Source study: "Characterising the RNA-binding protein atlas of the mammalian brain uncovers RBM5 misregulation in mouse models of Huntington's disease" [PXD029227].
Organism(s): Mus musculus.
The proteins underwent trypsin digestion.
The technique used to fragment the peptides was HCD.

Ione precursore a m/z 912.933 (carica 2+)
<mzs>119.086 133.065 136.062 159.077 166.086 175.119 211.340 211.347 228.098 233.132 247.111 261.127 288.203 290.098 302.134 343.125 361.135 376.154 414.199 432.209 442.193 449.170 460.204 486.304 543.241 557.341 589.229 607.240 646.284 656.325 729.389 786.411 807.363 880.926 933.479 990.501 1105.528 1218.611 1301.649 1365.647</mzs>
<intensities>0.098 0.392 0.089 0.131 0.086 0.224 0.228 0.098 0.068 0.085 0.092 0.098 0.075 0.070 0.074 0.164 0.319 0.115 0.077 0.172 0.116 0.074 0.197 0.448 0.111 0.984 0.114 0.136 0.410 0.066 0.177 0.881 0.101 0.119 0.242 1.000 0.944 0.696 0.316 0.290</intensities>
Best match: ASSDVM(+15.99)LN(+0.98)GFGGDAPTLR
Certainty: high, 99%
Modifications: oxidation on M6 and deamidation on N8
Chemical formula: C76H121N21O29S
Monoisotopic mass: 1823.8360 Da
Organism: Mus musculus
Fragment annotation: {"159.077": "b2", "175.119": "y1", "228.098": "b3-H2O", "233.132": "internal M(+15.99)L-CO", "247.111": "internal VM(+15.99)", "261.127": "internal M(+15.99)L", "288.203": "y2", "290.098": "internal SSD", "302.134": "internal SDV", "343.125": "b4-H2O", "361.135": "b4", "376.154": "internal M(+15.99)LN(+0.98)", "432.209": "a5", "442.193": "b5-H2O", "449.170": "internal SDVM(+15.99)", "460.204": "b5", "486.304": "y4", "543.241": "b6-CH4SO", "557.341": "y5", "589.229": "b6-H2O", "607.240": "b6", "656.325": "b7-CH4SO", "729.389": "y7", "786.411": "y8", "880.926": "prec-CH4SO^2", "933.479": "y9", "990.501": "y10", "1105.528": "y11", "1218.611": "y12", "1301.649": "y13-CH4SO", "1365.647": "y13"}